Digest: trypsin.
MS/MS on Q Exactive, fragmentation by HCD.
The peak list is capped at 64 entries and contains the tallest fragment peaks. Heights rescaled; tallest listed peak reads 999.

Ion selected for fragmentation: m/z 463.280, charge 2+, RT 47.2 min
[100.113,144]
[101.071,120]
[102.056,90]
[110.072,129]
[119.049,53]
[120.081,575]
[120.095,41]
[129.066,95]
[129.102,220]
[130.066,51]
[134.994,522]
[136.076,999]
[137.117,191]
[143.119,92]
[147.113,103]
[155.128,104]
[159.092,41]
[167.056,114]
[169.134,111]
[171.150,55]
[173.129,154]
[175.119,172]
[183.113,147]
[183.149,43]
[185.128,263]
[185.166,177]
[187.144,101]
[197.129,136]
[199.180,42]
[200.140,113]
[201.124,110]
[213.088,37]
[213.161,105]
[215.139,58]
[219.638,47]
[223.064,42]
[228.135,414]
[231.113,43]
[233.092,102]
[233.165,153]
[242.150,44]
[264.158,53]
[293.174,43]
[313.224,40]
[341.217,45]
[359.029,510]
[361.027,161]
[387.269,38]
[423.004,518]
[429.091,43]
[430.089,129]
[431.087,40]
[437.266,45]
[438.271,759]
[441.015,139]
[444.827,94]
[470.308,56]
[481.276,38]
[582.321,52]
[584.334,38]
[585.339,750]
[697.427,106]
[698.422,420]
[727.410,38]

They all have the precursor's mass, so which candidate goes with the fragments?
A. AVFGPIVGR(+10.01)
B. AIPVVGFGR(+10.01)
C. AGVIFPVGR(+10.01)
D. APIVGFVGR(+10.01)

The answer is C, AGVIFPVGR(+10.01). b and y ions that find a matching peak: 4 for A, 2 for B, 10 for C and 5 for D.

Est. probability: 99%
Assigned peaks:
a2 101.071
immonium F 120.081
b2 129.066
y1 185.128
a3 200.140
y4++ 219.638
b3 228.135
y2 242.150
y5++ 293.174
a4 313.224
b4 341.217
y4 438.271
b6 585.339
y6 698.422